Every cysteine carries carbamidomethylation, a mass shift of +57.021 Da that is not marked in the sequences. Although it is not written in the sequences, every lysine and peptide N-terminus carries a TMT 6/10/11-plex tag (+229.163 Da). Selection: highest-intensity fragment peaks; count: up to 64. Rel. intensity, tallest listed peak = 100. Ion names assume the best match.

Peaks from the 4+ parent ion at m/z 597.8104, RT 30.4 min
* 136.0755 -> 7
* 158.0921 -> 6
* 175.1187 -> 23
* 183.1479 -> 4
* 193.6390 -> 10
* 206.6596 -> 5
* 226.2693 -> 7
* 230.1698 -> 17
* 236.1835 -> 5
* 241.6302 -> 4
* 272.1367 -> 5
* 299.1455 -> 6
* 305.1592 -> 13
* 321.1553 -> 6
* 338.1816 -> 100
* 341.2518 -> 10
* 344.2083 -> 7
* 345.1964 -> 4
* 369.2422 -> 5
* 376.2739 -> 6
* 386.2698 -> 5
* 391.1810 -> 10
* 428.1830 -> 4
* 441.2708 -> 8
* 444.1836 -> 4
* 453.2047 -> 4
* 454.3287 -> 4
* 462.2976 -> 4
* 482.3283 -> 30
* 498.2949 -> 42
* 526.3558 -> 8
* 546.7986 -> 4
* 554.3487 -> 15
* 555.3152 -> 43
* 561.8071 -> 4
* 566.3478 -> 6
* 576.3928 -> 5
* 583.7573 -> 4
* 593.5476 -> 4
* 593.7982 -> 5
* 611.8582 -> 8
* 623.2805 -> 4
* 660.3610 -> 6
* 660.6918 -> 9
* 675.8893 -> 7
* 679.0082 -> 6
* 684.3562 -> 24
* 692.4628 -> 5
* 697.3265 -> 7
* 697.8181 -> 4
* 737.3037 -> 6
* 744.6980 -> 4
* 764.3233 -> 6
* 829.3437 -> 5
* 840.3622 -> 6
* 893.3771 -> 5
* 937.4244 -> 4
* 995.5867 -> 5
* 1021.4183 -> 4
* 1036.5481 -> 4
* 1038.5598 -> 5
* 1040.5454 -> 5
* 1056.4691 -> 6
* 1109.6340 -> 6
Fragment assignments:
ion	m/z
imm Y	136.0755
y1-NH3	158.0921
y1	175.1187
b1^2+	193.6390
tag ion	230.1698
int(DR)	272.1367
y4^2+	305.1592
y2-NH3	321.1553
y2	338.1816
b1	386.2698
y6^2+	391.1810
int(GDRD)	444.1836
y3	453.2047
b2-NH3	482.3283
b7^2+	498.2949
b8-NH3^2+	546.7986
b8^2+	555.3152
y9^2+	583.7573
precursor-NH3^4+	593.5476
precursor-NH3^4+ isotope	593.7982
b9^2+	611.8582
b10^2+	675.8893
b16^3+	684.3562
b4-NH3	692.4628
y11^2+	697.3265
y6-NH3	764.3233
y14^2+	840.3622
y7-NH3	893.3771
b7	995.5867
y8-NH3	1021.4183
b8	1109.6340
Possible sequences:
#1 RIPLGNDNIQQEGDRDYR (confidence 0.99)
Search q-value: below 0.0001
Protein match: SR-related and CTD-associated factor 8 (SCAF8, Q9UPN6)
Residues: 1000-1017
Taxon: Homo sapiens

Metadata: Source species: Homo sapiens. Sample conditions: strain: SaOS-2; material: osteosarcoma cells; tmt mix: MST4 overexpression and empty vector control, three replicates each. Digestion enzyme: trypsin. The peptide ions were fragmented by HCD; the mass spectrometer was Orbitrap Fusion.